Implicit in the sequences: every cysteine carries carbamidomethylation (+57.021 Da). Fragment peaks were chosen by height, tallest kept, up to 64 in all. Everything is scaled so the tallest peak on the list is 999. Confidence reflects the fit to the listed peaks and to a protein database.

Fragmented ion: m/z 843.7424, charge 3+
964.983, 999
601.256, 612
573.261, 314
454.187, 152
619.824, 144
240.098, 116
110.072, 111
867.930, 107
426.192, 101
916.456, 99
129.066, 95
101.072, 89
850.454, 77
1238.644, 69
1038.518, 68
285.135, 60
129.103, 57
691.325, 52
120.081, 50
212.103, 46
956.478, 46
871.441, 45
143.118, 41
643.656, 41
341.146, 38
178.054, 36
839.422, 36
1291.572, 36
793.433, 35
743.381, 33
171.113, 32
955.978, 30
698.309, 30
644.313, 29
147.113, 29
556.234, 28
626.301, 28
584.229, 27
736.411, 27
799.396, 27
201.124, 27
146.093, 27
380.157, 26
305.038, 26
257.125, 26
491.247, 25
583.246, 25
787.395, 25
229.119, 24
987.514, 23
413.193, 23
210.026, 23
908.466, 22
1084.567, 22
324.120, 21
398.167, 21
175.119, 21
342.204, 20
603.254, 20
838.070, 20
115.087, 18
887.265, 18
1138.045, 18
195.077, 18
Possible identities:
1. GMQHFPPGPGGPMPGPHGGPGGPVGPR (fairly confident)
PTMs: none
Precursor error: +3.9 ppm
Bond coverage: 12 of 26
From protein: Serine/threonine-protein phosphatase 1 regulatory subunit 10 (PPP1R10, Q96QC0)
Protein's organism: Homo sapiens
Precursor neutral mass: 2528.205 Da
Order taken from the database: G1-H4, P9-M13, P14-G15, P20-P26
Fragment assignments:
| m/z | ion |
|---|---|
| 175.119 | y(1) |
| 736.411 | y(8) |
| 793.433 | y(9) |
| 850.454 | y(10) |
| 987.514 | y(11) |
| 1084.567 | y(12) |
| 1238.644 | y(14) |
| 619.824 | y(14)²⁺ |
| 839.422 | y(19)²⁺ |
| 867.930 | y(20)²⁺ |
| 916.456 | y(21)²⁺ |
| 964.983 | y(22)²⁺ |
| 1038.518 | y(23)²⁺ |
| 454.187 | b(4) |
| 601.256 | b(5) |
| 698.309 | b(6) |
| 1291.572 | b(13) |
| 956.478 | y(22)-NH3²⁺ |
| 583.246 | b(5)-H2O |
| 584.229 | b(5)-NH3 |
| 341.146 | b(6)-NH3²⁺ |
| 426.192 | a(4) |
| 573.261 | a(5) |
| 838.070 | p-NH3³⁺ |
| 212.103 | int. GPG |
| 285.135 | int. HF |
| 413.193 | int. QHF |
| 101.072 | Q immonium |
| 110.072 | H immonium |
| 120.081 | F immonium |

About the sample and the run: The sample derives from Homo sapiens. The sample: strain: U2OS; material: cells; method: Q Exactive HF. Digestion enzyme: trypsin. How were the ions fragmented? By HCD.